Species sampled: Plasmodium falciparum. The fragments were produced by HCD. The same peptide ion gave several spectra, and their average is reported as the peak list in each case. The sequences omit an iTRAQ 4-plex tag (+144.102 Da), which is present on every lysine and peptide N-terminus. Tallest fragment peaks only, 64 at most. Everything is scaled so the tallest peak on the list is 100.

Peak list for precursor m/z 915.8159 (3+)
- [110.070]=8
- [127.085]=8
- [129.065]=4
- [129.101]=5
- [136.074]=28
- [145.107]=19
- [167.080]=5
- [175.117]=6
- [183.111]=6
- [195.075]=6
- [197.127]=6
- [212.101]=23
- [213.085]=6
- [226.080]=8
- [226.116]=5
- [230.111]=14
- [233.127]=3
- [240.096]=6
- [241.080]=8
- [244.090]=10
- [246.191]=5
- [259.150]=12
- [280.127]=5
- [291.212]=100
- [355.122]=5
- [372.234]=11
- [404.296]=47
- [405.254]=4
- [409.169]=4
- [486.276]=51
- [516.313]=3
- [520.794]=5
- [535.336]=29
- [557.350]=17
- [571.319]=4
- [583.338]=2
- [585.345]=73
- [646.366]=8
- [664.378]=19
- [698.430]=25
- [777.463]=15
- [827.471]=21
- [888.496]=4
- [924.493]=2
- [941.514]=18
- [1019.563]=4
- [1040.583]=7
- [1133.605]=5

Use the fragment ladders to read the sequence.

The precursor appears at m/z 915.8159 with charge 3+; its neutral mass is 2744.426 Da.

We read the y series from the C-terminus, starting from water plus a proton (19.018):
y1 291.212: +272.194 = K(+144.10)
y2 404.296: +113.084 = L/I
y3 535.336: +131.040 = M
y4 664.378: +129.042 = E
y5 777.463: +113.085 = L/I
y7 1019.563: +242.100 = perhaps N + Q (order unknown)
y8 1133.605: +114.042 = N
The last y ion falls 1611.83 short of MH+, which corresponds to an open gap

We read the b series from the N-terminus, starting from a proton (1.007):
b1 259.150: +258.143 = N with the terminal +144.10
b2 372.234: +113.084 = L/I
b3 486.276: +114.042 = N
b4 585.345: +99.069 = V
b5 698.430: +113.085 = L/I
b6 827.471: +129.041 = E
b7 941.514: +114.043 = N
b8 1040.583: +99.069 = V

The complement of y 1133.605 lies 572.25 from b 1040.583: an open gap

Sequence with mass gaps: NLNVLENV{572.25}N{242.100}LEMLK. L is written for L/I.

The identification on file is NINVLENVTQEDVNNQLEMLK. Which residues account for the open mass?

572.25 Da is TQEDV, whose residues add up to 572.244.
242.100 Da is NQ, whose residues add up to 242.102.
Its calculated mass is 2744.426 Da, and the precursor gives 2744.426.

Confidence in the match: 99%
Ions assigned: 145.107: cleaved tag, 212.101: int(TQ-H2O), 226.080: int(EN-H2O), 230.111: int(TQ), 244.090: int(EN), 259.150: b1, 291.212: y1, 372.234: b2, 404.296: y2, 486.276: b3, 535.336: y3, 557.350: a4, 585.345: b4, 646.366: y4-H2O, 664.378: y4, 698.430: b5, 777.463: y5, 827.471: b6, 888.496: y6-NH3, 924.493: b7-NH3, 941.514: b7, 1019.563: y7, 1040.583: b8, 1133.605: y8